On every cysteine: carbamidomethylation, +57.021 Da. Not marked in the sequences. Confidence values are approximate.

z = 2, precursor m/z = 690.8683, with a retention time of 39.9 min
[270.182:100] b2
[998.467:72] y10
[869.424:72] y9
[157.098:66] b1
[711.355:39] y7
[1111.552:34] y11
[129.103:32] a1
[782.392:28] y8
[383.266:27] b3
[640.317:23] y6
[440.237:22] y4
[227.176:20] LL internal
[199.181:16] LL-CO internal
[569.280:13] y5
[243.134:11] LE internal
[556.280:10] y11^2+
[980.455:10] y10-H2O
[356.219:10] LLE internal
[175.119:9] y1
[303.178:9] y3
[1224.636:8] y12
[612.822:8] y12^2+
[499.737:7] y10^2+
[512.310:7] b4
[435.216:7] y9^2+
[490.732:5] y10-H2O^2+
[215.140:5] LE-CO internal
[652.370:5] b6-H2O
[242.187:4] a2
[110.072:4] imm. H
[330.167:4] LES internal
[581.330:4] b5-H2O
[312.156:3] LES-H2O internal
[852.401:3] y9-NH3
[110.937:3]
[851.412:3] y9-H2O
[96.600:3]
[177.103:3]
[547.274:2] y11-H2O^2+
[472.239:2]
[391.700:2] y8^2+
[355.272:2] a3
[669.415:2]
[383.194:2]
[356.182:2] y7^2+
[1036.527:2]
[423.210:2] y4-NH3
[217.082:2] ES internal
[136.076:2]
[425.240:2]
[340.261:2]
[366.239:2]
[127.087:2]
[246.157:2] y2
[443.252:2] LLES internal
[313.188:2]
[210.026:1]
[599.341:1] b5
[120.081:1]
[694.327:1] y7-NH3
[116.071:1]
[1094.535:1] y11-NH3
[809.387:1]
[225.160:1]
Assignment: (+43.01)-ILLESAAAEHGAR - probable, 90%
Modified residues: carbamylation on the N-terminus
Chemical formula: C58H97N19O20
Mass error: +4.6 ppm
Bonds covered: 12 of 12
Protein: ATP synthase gamma chain (atpG, A0A0S4KUZ1)
Organism: Candidatus Nitrospira
Precursor neutral mass: 1379.722 Da
Order not fixed by the main ion series: none

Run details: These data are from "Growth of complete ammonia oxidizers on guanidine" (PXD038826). This one is from Candidatus Nitrospira inopinata. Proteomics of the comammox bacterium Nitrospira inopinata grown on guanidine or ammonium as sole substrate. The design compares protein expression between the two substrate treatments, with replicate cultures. The enzyme used for digestion was trypsin. Instrument = Q Exactive HF; fragmentation = HCD.